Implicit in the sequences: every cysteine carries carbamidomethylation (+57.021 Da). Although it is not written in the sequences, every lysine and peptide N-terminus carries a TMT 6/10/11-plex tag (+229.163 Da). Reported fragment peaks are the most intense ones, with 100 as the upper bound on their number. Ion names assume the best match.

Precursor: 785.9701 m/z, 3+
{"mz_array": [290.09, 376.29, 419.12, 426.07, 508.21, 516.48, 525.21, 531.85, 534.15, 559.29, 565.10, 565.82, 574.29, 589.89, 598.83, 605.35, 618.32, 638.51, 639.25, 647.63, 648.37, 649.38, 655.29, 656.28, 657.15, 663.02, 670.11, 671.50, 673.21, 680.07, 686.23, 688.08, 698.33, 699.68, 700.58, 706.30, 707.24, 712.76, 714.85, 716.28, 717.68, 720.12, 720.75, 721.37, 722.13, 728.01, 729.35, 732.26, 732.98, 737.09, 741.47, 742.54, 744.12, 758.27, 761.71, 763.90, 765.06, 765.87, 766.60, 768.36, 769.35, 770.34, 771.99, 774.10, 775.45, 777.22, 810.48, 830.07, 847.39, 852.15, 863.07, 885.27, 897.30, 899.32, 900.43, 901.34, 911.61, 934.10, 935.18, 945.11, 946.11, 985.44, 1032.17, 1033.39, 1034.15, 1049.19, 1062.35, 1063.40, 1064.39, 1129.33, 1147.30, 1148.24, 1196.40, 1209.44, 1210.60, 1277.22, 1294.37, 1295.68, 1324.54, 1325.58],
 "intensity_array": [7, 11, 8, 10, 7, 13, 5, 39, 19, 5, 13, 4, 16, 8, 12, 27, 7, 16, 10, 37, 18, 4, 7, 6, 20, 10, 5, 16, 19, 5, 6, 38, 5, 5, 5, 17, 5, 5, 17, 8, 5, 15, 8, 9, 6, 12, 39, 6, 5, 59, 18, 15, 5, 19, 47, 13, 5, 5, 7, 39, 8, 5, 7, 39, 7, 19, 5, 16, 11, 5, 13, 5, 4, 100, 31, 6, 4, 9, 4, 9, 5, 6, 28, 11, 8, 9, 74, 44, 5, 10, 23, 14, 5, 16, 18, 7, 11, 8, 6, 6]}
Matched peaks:
y2 290.09
y3 419.12
y4 534.15
y6 830.07
y7 945.11
y8 1032.17
y8^2+ 516.48
y9 1147.30
y9^2+ 574.29
y10 1294.37
y10^2+ 647.63
y11^2+ 729.35
b5 899.32
b6 1062.35
b6^2+ 531.85
b7 1209.44
b7^2+ 605.35
b8 1324.54
b9^2+ 706.30
b10^2+ 763.90
b11^2+ 847.39
y6-H3PO4 732.26
y9-H3PO4^2+ 525.21
y9-H2O^2+ 565.10
y10-H3PO4 1196.40
y10-H3PO4^2+ 598.83
y11-H3PO4^2+ 680.07
y11-H2O^2+ 720.12
b12-H3PO4^2+ 863.07
a4 758.27
y5 or b8^2+ 663.02
b5 isotope 900.43
y7 isotope 946.11
b6 isotope 1063.40
y9 isotope 1148.24
b8 isotope 1325.58
Peptide: YYDDIYFDSDS(+79.97)EDEDR (99%)
Mods: phosphorylation on S11 | Formula: C96[13C]4H136N20[15N]O43P | Mass error: -2.5 ppm | Share of listed intensity explained: 50% | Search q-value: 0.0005 | Protein match: E2F-associated phosphoprotein (EAPP, Q56P03) | Neutral mass: 2354.888 Da | Stretches of unproven order: Y1-I5, D15-R16

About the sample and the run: Sample origin: Homo sapiens. Conditions of this sample: strain: HEK293T; material: cells; extract: phosphopeptide enrichment (Fe-NTA); fraction: 2. Digestion was done with trypsin. The fragmentation method was CID, and the measurements were made on Orbitrap Fusion Lumos. Low-resolution MS/MS; allow 0.5 m/z on fragment masses.